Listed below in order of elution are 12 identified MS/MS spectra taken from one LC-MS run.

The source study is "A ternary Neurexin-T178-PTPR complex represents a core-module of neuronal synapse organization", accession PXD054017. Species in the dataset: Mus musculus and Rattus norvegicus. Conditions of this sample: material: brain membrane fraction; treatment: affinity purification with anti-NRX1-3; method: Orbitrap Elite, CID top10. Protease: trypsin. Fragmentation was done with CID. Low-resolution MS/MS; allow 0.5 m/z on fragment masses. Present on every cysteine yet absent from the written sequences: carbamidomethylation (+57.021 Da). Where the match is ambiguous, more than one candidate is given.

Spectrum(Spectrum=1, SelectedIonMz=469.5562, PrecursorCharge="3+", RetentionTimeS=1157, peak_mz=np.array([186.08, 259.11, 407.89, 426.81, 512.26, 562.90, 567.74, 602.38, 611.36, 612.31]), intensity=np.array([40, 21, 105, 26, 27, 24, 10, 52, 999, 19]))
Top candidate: GKPTSSGCDWRR
Reliability: 90%
Modifications: only the fixed ones; Formula: C57H91N21O19S; Error: -3.8 ppm; Observed mass: 1405.647 Da; Order not fixed by the main ion series: G1-K2, S5-D9, W10-R12
Ions assigned: {"259.11": "y3^2 +WRR", "512.26": "y8^2", "562.90": "y9^2 +T", "611.36": "y10^2 +P", "407.89": "y10^3", "186.08": "b2 +GK", "602.38": "y10-H2O^2"}

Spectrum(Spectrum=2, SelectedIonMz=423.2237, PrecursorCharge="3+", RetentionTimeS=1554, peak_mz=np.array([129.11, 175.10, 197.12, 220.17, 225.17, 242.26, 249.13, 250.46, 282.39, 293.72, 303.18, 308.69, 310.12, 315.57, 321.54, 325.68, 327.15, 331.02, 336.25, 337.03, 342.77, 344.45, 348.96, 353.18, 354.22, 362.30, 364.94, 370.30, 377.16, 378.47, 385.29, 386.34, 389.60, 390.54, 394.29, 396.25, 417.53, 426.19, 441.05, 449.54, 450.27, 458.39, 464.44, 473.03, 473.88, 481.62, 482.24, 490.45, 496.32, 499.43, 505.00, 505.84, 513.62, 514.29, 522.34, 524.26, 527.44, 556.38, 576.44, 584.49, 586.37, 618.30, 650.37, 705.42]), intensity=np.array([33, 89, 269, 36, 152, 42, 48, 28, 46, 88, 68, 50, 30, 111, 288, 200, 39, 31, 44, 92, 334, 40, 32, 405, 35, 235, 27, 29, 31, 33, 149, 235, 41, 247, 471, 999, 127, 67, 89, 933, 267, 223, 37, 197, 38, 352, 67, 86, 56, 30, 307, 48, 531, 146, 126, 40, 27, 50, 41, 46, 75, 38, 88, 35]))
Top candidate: [Gln->pyro-Glu]-QLQQHSLM[Oxidation]KR
Reliability: 99%
Modifications: cyclisation to pyroglutamate on the N-terminus and oxidation on M8; Formula: C53H90N18O16S; Error: -0.8 ppm; Observed mass: 1266.649 Da; Order not fixed by the main ion series: Q1-L2
Ions assigned: {"175.10": "y1 +R", "303.18": "y2 +K", "450.27": "y3 +M[Oxidation]", "650.37": "y5 +SL", "325.68": "y5^2", "394.29": "y6^2 +H", "458.39": "y7^2 +Q", "522.34": "y8^2 +Q", "225.17": "b2 +[Gln->pyro-Glu]-QL", "618.30": "b5 +QQH", "705.42": "b6 +S", "385.29": "y6-H2O^2", "197.12": "a2", "353.18": "b3 or b6^2", "417.53": "p-H2O^3"}

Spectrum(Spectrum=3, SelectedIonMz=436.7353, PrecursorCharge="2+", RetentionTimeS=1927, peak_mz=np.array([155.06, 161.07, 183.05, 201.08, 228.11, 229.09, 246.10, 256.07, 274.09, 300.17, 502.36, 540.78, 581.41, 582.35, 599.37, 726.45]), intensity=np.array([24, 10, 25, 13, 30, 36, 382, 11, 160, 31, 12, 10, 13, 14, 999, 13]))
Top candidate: CLPNLQK
Reliability: 98%
Modifications: only the fixed ones; Formula: C37H65N11O11S; Error: -2.9 ppm; Observed mass: 871.456 Da; Order not fixed by the main ion series: C1-L2, P3-Q6
Ions assigned: {"599.37": "y5", "300.17": "y5^2", "274.09": "b2 +CL", "726.45": "b6", "246.10": "a2"}

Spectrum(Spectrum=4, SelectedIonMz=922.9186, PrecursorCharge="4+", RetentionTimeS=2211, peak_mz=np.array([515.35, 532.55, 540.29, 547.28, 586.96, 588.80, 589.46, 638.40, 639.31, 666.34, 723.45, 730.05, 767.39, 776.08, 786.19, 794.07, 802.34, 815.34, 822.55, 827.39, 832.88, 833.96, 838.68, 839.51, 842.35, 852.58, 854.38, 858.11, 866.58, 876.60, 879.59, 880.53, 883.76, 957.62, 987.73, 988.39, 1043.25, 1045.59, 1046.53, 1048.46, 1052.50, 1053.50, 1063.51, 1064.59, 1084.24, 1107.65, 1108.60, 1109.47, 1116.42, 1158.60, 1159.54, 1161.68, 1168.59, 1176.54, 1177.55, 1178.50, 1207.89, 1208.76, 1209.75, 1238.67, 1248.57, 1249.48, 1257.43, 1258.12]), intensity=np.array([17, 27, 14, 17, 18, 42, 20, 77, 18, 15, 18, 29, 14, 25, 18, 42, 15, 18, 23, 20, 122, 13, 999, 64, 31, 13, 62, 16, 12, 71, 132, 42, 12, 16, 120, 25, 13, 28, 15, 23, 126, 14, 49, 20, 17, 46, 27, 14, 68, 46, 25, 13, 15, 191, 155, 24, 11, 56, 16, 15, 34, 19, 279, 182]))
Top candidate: EGPRPEQGPDIPGQQEESPQQEPSSERGDSVGER
Reliability: 90%
Modifications: none; Formula: C149H234N48O62; Error: -4.9 ppm; Observed mass: 3687.645 Da; Order not fixed by the main ion series: E1-D10, G13-Q14, Q15-E16, E17-S18, P19-R34
Ions assigned: {"879.59": "y16^2", "987.73": "y18^2 +ES", "1208.76": "y22^2", "838.68": "y23^3 +P", "1063.51": "b10", "1176.54": "b11 +I", "588.80": "b11^2", "730.05": "b14^2 +PGQ", "1158.60": "b11-H2O", "1257.43": "y23^2 or y12-H2O", "1064.59": "b10 isotope", "1177.55": "b11 isotope"}

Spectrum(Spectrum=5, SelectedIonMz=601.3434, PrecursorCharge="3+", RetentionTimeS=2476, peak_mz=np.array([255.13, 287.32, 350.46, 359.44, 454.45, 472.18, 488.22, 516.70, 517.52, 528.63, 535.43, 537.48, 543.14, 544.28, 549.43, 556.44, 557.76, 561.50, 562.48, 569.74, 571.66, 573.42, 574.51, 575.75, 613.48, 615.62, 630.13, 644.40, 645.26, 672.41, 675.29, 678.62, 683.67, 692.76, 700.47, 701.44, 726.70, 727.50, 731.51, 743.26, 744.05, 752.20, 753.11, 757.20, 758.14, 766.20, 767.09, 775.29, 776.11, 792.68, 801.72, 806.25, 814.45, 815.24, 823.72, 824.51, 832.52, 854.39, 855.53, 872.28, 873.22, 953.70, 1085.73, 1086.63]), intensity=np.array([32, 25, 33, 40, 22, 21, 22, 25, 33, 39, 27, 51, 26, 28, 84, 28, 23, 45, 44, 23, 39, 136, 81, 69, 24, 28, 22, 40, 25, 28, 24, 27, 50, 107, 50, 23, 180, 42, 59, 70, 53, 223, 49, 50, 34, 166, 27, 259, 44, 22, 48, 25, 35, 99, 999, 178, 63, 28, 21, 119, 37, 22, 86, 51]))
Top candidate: RPPPLRPGVTSAPGFPR
Reliability: 99%
Modifications: none; Formula: C82H132N26O20; Error: -1.5 ppm; Observed mass: 1801.008 Da; Order not fixed by the main ion series: P4-L5, P7-V9, P13-G14, F15-R17
Ions assigned: {"573.42": "y5", "644.40": "y6 +A", "731.51": "y7 +S", "832.52": "y8 +T", "1085.73": "y11 +PGV", "726.70": "y14^2 +PLR", "775.29": "y15^2 +P", "823.72": "y16^2 +P", "549.43": "y16^3", "561.50": "b5", "615.62": "b12^2", "692.76": "b14^2 +PG", "766.20": "b15^2 or y15-H2O^2", "1086.63": "y11 isotope"}

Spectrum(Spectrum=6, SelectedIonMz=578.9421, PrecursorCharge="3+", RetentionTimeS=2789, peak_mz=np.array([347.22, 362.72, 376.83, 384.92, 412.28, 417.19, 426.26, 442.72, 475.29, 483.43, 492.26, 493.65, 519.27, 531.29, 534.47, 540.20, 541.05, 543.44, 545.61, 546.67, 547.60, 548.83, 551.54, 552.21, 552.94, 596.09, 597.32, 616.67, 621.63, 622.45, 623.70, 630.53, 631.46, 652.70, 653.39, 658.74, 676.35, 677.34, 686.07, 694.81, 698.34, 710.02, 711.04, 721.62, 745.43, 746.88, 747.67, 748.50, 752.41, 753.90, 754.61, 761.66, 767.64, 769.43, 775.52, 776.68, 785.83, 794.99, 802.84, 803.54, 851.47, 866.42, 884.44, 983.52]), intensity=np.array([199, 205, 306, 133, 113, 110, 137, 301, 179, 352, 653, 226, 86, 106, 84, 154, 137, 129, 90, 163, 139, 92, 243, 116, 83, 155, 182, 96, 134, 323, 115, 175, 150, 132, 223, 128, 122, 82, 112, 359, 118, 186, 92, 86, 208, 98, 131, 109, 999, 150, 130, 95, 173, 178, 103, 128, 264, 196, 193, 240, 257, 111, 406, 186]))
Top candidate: M[Oxidation]RYEGVVDM[Oxidation]FQTVK
Reliability: 99%
Modifications: oxidation on M1 and oxidation on M9; Formula: C75H119N19O24S2; Error: -4.2 ppm; Observed mass: 1733.804 Da; Order not fixed by the main ion series: M1-G5, V13-K14
Ions assigned: {"347.22": "y3 +TVK", "475.29": "y4 +Q", "622.45": "y5 +F", "769.43": "y6 +M[Oxidation]", "884.44": "y7 +D", "442.72": "y7^2", "983.52": "y8 +V", "492.26": "y8^2", "653.39": "b5", "752.41": "b6 +V", "376.83": "b6^2", "851.47": "b7 +V", "426.26": "b7^2", "694.81": "b11^2", "745.43": "b12^2 +T", "483.43": "y8-H2O^2 or b8^2"}

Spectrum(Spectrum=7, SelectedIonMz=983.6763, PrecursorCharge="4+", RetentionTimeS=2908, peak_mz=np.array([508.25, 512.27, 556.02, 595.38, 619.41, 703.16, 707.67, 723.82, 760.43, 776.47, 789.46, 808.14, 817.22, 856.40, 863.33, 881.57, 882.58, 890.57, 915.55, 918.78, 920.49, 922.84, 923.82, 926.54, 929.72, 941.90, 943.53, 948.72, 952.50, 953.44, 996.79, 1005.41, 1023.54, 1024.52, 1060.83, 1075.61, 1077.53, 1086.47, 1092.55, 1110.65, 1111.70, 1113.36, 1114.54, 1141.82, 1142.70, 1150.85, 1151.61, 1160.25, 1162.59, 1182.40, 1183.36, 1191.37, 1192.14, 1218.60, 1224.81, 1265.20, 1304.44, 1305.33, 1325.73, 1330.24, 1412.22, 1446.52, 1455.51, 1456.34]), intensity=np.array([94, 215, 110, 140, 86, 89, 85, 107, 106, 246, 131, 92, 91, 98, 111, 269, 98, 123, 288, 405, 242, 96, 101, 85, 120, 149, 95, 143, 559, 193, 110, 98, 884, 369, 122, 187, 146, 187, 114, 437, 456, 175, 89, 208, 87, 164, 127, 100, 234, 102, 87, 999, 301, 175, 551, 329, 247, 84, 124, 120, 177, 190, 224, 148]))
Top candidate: NHEGGLSTSTEYQDIETEKTCPESQSPSEDSFVRS
Reliability: 90%
Modifications: only the fixed ones; Formula: C161H247N45O68S; Error: -5.4 ppm; Observed mass: 3930.676 Da; Order not fixed by the main ion series: N1-D14, T17-K19, P22-E23, S24-Q25, S28-D30, F32-S35
Ions assigned: {"508.25": "y4", "595.38": "y5 +S", "926.54": "y8 +SED", "1023.54": "y9 +P", "1110.65": "y10 +S", "1325.73": "y12 +SQ", "776.47": "y14^2 +PE", "856.40": "y15^2 +C", "1086.47": "y19^2", "1150.85": "y20^2 +E", "760.43": "b14^2", "881.57": "b16^2 +IE", "1060.83": "b19^2 +TEK", "1304.44": "b23^2", "1455.51": "b26^2 +SQS", "1005.41": "y9-H2O", "1092.55": "y10-H2O", "1113.36": "b11 or b30^3", "1191.37": "b21^2 or b32^3", "1024.52": "y9 isotope"}

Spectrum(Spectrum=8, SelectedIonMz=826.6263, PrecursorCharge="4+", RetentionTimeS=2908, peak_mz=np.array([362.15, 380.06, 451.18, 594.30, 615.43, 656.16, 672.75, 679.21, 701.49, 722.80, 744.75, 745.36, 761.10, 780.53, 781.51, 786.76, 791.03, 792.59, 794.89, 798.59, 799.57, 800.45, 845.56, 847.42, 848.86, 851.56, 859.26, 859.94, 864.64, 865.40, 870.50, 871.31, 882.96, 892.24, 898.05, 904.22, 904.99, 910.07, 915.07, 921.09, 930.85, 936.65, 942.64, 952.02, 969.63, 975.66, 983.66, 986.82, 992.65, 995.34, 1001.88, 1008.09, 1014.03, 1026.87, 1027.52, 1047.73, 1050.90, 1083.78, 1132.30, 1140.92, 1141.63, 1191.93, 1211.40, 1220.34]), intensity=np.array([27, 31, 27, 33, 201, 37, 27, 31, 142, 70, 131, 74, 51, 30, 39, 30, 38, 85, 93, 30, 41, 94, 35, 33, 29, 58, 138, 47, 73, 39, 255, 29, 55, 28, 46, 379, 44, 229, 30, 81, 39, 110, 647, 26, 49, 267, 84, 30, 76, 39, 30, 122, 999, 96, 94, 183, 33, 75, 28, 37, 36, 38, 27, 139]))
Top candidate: YTDVDTGLGTDLSM[Oxidation]TTQSGDLPSKDRDQDR
Reliability: 99%
Modifications: oxidation on M14; Formula: C133H215N39O57S; Error: -2.5 ppm; Observed mass: 3302.476 Da; Order not fixed by the main ion series: G7-L8, T10-L12, T16-Q17, G19-D20, L21-R30
Ions assigned: {"615.43": "y10^2", "701.49": "y12^2 +GD", "744.75": "y13^2 +S", "859.26": "y15^2 +TQ", "910.07": "y16^2 +T", "983.66": "y17^2 +M[Oxidation]", "1026.87": "y18^2 +S", "794.89": "y21^3 +TDL", "1220.34": "y22^2 +G", "870.50": "y24^3 +GL", "904.22": "y25^3 +T", "942.64": "y26^3 +D", "975.66": "y27^3 +V", "1014.03": "y28^3 +D", "1047.73": "y29^3 +T", "380.06": "b3 +YTD", "594.30": "b5 +VD", "952.02": "b18^2", "936.65": "y26-H2O^3", "362.15": "b3-H2O", "847.42": "b8-H2O"}

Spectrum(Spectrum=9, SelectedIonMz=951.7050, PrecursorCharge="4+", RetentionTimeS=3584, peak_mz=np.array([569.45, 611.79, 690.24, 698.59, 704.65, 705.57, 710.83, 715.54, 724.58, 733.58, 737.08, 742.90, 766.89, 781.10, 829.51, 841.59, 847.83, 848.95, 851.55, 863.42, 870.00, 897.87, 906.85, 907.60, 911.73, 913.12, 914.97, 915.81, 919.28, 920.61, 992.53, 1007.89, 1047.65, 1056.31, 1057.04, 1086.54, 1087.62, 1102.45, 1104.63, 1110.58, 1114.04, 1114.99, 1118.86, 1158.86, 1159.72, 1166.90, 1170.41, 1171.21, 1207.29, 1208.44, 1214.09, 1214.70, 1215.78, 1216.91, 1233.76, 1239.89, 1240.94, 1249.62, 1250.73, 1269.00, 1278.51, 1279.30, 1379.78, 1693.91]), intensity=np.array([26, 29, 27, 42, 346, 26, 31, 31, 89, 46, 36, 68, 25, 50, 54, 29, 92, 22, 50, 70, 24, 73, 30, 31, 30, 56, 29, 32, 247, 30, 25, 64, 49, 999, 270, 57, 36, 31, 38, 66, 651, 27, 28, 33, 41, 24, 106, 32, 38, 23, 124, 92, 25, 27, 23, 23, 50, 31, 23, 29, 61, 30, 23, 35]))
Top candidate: ANDSLKLSQEYESIDPGQQFTWEHSNLEANKPK
Reliability: 90%
Modifications: none; Formula: C166H251N45O58; Error: -4.4 ppm; Observed mass: 3802.791 Da; Order not fixed by the main ion series: A1-S8, Q9-E10, Y11-S13, I14-D15, P16-K33
Ions assigned: {"1056.31": "y18^2", "704.65": "y18^3", "1170.41": "y20^2 +ID", "829.51": "b8", "1086.54": "b10 +QE", "1693.91": "b15", "847.83": "b15^2", "724.58": "b13-H2O^2 or b7-H2O", "1214.09": "y21^2 or b32-H2O^3", "1087.62": "b10 isotope"}

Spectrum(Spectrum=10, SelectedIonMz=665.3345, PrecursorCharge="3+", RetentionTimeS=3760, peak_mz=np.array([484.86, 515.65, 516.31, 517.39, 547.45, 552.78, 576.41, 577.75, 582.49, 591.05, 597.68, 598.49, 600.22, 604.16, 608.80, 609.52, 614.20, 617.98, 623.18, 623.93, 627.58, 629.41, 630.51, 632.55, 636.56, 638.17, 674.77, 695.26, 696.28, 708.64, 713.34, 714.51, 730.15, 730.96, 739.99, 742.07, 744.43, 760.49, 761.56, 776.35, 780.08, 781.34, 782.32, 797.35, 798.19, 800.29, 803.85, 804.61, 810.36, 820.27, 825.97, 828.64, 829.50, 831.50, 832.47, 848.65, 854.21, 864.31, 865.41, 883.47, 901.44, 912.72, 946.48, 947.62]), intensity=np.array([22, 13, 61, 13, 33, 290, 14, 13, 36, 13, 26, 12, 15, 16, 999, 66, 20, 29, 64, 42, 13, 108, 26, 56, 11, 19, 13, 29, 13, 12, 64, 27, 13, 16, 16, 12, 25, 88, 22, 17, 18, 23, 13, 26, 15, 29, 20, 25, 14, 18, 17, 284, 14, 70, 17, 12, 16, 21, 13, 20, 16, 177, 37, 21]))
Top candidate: TGKTPEVSTM[Oxidation]DAMLDLIR
Reliability: 98%
Modifications: oxidation on M10; Formula: C83H144N22O30S2; Error: -2.2 ppm; Observed mass: 1992.982 Da; Order not fixed by the main ion series: T1-V7, S8-T9, L16-R18
Ions assigned: {"516.31": "y4", "629.41": "y5 +L", "760.49": "y6 +M", "831.50": "y7 +A", "946.48": "y8 +D", "547.45": "y9^2 +M[Oxidation]", "713.34": "b7", "797.35": "b15^2", "883.47": "b9-H2O", "608.80": "b12-H2O^2", "517.39": "y4 isotope", "630.51": "y5 isotope", "714.51": "b7 isotope", "761.56": "y6 isotope", "832.47": "y7 isotope", "947.62": "y8 isotope"}

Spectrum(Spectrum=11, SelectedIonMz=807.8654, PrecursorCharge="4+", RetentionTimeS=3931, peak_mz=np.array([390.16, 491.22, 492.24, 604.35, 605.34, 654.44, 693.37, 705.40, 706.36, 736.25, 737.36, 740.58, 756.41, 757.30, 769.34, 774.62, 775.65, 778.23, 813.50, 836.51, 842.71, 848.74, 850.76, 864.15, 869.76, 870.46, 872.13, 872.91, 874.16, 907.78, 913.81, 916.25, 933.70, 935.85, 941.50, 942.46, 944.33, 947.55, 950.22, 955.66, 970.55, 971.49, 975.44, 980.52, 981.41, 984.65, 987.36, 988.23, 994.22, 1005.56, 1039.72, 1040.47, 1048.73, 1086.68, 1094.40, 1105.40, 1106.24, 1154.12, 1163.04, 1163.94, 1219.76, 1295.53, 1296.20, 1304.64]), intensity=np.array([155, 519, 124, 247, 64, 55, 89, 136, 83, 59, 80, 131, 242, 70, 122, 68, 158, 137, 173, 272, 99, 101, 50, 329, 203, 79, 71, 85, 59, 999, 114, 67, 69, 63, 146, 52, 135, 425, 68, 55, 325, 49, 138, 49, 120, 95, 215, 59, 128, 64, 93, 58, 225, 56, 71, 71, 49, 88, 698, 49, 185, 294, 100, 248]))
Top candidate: SFETNAQEDTM[Oxidation]ESHLETELDLSTITSAGR
Reliability: 90%
Modifications: oxidation on M11; Formula: C132H210N36O56S; Error: -2.7 ppm; Observed mass: 3227.432 Da; Order not fixed by the main ion series: S1-Q7, E8-S13, H14-E18, L19-S22, S26-R29
Ions assigned: {"390.16": "y4", "491.22": "y5 +T", "604.35": "y6 +I", "705.40": "y7 +T", "872.13": "y16^2", "778.23": "b7", "1048.73": "b18^2", "492.24": "y5 isotope", "605.34": "y6 isotope"}

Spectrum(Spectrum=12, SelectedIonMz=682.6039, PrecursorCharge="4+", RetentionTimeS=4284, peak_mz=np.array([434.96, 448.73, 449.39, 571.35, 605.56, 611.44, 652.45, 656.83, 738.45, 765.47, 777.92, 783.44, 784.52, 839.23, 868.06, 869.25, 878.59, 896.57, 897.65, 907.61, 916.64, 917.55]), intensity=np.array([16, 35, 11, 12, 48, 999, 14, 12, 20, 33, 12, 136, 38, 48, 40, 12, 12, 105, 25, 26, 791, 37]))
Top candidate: VLLSAIEGIPGSDYVNANYIDGYRK
Reliability: 90%
Modifications: none; Formula: C123H191N31O39; Error: -1.9 ppm; Observed mass: 2726.386 Da; Order not fixed by the main ion series: V1-G8, G11-K25
Ions assigned: {"868.06": "y15^2", "916.64": "y16^2 +P", "611.44": "y16^3", "783.44": "b8", "896.57": "b9 +I", "765.47": "b8-H2O", "784.52": "b8 isotope", "897.65": "b9 isotope"}